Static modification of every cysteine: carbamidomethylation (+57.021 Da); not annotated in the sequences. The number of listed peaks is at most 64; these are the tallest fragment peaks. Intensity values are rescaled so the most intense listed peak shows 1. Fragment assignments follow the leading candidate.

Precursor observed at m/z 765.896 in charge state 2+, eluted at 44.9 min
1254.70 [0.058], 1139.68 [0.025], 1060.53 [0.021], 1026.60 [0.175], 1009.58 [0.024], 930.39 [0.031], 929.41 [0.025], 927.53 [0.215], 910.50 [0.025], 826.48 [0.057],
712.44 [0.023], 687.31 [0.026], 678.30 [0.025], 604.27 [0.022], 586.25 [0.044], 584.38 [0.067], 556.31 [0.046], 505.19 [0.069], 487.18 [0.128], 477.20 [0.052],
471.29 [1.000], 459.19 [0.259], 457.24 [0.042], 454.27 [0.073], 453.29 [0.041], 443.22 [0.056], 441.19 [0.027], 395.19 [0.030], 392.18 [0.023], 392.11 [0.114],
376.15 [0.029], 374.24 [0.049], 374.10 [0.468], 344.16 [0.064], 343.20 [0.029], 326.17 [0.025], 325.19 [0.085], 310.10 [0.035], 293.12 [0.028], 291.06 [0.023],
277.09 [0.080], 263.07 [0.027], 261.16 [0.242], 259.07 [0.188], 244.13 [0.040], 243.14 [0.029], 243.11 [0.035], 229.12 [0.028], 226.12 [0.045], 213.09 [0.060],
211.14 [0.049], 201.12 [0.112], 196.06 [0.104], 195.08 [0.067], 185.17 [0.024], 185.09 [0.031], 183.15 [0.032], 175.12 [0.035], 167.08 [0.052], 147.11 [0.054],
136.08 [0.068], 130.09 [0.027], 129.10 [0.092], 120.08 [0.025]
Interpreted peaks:
147.11 y1
261.16 y2
374.24 y3
471.29 y4
584.38 y5
712.44 y6
826.48 y7
927.53 y8
1026.60 y9
1139.68 y10
1254.70 y11
277.09 b2
392.11 b3
505.19 b4
604.27 b5
129.10 y1-H2O
130.09 y1-NH3
243.14 y2-H2O
244.13 y2-NH3
453.29 y4-H2O
454.27 y4-NH3
910.50 y8-NH3
1009.58 y9-NH3
213.09 b2-CH4SO
259.07 b2-H2O
374.10 b3-H2O
487.18 b4-H2O
586.25 b5-H2O
687.31 b6-H2O
929.41 b8-H2O
930.39 b8-NH3
477.20 a4
183.15 int(IP-CO)
201.12 int(VT)
211.14 int(IP)
229.12 int(DI)
243.11 int(NQ)
263.07 int(M[Oxidation]D)
325.19 int(PLN)
344.16 int(TNQ)
376.15 int(M[Oxidation]DI)
443.22 int(VTNQ)
457.24 int(TNQI)
Possible peptides:
* EM[Oxidation]DIVTNQIPLNK: 99%
Modified residues: oxidation on M2 | Explained intensity: 80% | Bond coverage: 11 of 12 | Neutral mass: 1529.777 Da | Residues whose order the peaks leave open: E1-M2

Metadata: Recorded for this sample: organism: Metallosphaera javensis and Candidatus Micrarchaeota ARM-1; material: whole cells; treatment: co-culture with symbiont ARM-1. Enzymatic digestion was performed using trypsin. Instrument: Orbitrap Exploris 480, HCD.